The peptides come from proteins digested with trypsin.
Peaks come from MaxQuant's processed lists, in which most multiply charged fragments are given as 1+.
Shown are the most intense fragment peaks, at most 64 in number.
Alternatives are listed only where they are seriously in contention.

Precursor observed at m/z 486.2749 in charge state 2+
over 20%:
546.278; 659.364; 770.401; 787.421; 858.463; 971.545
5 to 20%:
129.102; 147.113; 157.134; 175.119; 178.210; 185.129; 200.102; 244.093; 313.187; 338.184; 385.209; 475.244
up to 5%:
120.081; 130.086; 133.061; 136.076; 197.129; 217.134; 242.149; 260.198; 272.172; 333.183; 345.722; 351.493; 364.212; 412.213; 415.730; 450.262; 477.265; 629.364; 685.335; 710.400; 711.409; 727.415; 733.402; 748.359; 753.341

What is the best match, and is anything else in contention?
LAQLAHYR, probability 99%

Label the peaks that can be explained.
* 175.119 = y1
* 338.184 = y2
* 475.244 = y3
* 546.278 = y4
* 659.364 = y5
* 787.421 = y6
* 858.463 = y7
* 185.129 = b2
* 313.187 = b3
* 770.401 = y6-NH3
* 157.134 = a2
* 477.265 = parent-H2O²⁺
* 971.545 = parent
* 200.102 = internal AQ
* 242.149 = internal QL
* 136.076 = immonium Y